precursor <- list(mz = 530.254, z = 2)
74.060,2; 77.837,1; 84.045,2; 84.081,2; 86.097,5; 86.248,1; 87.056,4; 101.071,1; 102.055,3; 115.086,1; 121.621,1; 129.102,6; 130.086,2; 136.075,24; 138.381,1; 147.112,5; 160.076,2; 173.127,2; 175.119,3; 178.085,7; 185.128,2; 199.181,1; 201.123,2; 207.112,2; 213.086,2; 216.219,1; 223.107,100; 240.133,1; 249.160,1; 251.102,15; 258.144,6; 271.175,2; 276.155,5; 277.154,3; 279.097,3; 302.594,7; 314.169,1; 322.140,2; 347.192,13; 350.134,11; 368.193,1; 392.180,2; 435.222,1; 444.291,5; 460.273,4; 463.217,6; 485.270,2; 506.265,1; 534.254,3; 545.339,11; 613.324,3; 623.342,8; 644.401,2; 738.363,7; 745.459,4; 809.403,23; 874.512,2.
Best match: SYADYLAEK
Est. probability: 0.99
Monoisotopic mass: 1058.4920 Da | Source protein: Hyaluronan/mRNA-binding protein domain-containing protein (ASPBRDRAFT_51804, A0A1L9UWQ5) | Protein's organism: Aspergillus brasiliensis | Order taken from the database: S1-Y2
Fragment ions:
84.05	imm(E-H2O)
84.08	imm(K-NH3)
86.10	imm(L/I)
102.06	imm(E)
129.10	y1-H2O
130.09	y1-NH3
136.08	imm(Y)
147.11	y1
185.13	internal LA
223.11	a2
249.16	internal YL-CO
251.10	b2
258.14	y2-H2O
276.16	y2
277.15	internal YL
279.10	internal DY
314.17	internal LAE
322.14	b3
347.19	y3
350.13	internal YAD
392.18	internal DYL
460.27	y4
463.22	internal ADYL
623.34	y5
738.36	y6
809.40	y7
Probable second peptide in the scan: AAKDVQVETVTGVLR/3 at m/z 529.30, with y1 175.12, b3 271.18, y4 444.29, b5 485.27, y5 545.34, y7 745.46

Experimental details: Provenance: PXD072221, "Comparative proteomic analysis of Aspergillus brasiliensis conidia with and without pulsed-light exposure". Organism(s): Aspergillus brasiliensis CBS 101740. Sample details: strain: CBS 101740; material: conidia; treatment: untreated control; dose: 0 J/cm2. Digest: trypsin. Spectrometer: Q Exactive HF.